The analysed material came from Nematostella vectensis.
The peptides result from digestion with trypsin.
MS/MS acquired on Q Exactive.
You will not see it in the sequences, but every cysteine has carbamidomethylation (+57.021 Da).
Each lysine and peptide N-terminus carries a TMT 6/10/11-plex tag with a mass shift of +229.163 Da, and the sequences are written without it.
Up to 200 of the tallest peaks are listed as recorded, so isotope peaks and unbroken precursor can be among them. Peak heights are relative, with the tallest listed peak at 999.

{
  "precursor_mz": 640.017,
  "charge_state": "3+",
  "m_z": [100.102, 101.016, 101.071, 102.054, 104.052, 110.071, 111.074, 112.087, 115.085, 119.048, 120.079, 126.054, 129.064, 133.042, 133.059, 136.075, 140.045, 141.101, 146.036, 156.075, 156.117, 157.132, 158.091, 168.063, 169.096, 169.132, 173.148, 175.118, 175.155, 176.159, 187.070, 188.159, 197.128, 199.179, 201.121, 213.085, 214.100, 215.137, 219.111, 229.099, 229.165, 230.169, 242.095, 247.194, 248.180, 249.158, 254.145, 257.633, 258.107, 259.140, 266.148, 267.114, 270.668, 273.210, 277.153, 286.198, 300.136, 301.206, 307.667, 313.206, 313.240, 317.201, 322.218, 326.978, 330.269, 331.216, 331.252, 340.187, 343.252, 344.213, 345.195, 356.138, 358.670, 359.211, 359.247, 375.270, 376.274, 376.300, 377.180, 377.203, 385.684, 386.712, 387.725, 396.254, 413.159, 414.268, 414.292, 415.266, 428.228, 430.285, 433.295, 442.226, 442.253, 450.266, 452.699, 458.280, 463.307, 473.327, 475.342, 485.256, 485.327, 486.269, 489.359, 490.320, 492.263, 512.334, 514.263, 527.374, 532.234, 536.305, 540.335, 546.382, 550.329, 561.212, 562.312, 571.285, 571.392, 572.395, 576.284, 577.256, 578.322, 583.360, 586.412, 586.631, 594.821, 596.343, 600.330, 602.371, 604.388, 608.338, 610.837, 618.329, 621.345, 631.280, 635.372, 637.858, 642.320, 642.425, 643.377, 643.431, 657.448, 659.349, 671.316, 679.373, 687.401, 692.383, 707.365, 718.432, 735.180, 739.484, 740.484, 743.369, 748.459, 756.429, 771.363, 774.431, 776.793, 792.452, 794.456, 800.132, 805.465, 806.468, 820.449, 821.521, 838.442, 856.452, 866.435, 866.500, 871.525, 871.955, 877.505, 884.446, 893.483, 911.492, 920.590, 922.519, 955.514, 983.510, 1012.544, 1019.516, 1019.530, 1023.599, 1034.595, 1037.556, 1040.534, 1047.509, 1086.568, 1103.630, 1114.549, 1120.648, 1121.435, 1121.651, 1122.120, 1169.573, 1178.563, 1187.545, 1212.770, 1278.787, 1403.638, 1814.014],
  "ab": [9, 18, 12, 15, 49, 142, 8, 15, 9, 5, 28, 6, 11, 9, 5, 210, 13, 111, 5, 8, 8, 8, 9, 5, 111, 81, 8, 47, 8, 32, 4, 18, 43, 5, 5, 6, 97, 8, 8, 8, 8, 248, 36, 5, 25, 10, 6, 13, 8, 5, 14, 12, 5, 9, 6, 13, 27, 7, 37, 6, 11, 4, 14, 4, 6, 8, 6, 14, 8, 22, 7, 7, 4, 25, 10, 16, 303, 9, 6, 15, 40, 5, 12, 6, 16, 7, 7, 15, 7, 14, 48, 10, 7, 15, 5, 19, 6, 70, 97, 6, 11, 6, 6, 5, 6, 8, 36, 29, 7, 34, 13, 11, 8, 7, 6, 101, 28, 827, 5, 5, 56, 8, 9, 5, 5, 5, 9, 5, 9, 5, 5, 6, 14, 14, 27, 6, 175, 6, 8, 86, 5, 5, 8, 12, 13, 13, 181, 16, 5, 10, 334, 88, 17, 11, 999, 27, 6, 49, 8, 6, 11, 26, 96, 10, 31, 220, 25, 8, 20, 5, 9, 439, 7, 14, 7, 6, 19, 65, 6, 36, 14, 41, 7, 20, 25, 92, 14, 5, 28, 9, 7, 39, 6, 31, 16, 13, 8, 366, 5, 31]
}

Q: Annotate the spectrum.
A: y1 (376.274); y2 (475.342); y3 (572.395); y4 (643.431); y4^2 (322.218); y5 (740.484); y6 (871.525); y7 (1034.595); b1 (377.203); b2 (514.263); b2^2 (257.633); b3 (571.285); b4 (642.320); b5 (771.363); b6 (884.446); b7 (1047.509); y1-NH3 (359.247); b2-CH4SO (450.266); b4-CH4SO (578.322); b5-CH4SO (707.365); b5-H2O^2 (377.180); b6-CH4SO (820.449); b6-H2O (866.435); b7-CH4SO (983.510); b8-CH4SO (1114.549); a2 (486.269); a5 (743.369); a6 (856.452); a7 (1019.516); internal GA-CO (101.071); internal GA (129.064); internal PA-CO (141.101); internal PA (169.096); internal PV-CO (169.132); internal PV (197.128); internal MP (229.099); internal IY-CO (249.158); internal GAE (258.107); internal PAP (266.148); internal IY (277.153); internal MPA (300.136); Imm-E (102.054); Imm-M (104.052); Imm-H (110.071); Imm-Y (136.075); cleaved tag (230.169); Imm-H+i (111.074)

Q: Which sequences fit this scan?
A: M(ox)HGAEIYMPAPVK (confidence 0.99)